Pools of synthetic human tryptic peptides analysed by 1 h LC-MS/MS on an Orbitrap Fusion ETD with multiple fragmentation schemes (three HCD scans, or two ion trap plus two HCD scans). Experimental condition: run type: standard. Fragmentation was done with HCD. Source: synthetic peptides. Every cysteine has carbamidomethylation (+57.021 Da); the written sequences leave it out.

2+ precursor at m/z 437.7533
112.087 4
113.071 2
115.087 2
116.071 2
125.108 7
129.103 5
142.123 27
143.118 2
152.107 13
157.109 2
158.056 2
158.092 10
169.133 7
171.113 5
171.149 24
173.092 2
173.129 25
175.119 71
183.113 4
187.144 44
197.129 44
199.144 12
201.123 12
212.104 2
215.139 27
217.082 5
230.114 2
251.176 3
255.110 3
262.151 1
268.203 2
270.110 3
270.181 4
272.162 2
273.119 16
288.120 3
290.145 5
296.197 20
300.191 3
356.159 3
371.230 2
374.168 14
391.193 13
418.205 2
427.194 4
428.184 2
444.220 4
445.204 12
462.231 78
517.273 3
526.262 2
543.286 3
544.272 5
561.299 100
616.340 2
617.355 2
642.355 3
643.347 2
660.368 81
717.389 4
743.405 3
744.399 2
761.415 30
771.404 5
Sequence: LTVVATDR, 0.99
Monoisotopic mass: 873.4920 Da
Precursor mass error: +0.1 ppm
Share of listed intensity explained: 86%
Neutral mass: 873.492 Da
Fragment annotation:
ion	m/z
y5	561.299
y6	660.368
y4	462.231
y1	175.119
a2	187.144
b2-18	197.129
y7	761.415
b2	215.139
internal-TV-28	173.129
internal-VV-28	171.149
b3-18	296.197
y2-17	273.119
y3-17	374.168
y3	391.193
internal-TV	201.123
internal-VV	199.144
y4-17	445.204
y1-17	158.092
y5-17	544.272
internal-VA	171.113
internal-TD	217.082
y2	290.145
y4-18	444.220
immonium R-17	112.087
internal-VVA	270.181
internal-TV-18	183.113
internal-ATD-18	270.110
internal-TVV	300.191
y6-18	642.355
y5-18	543.286
y7-18	743.405
internal-ATD	288.120
internal-AT	173.092
y6-17	643.347
internal-TVVA	371.230
y1-18	157.109
internal-VAT	272.162
internal-VA-28	143.118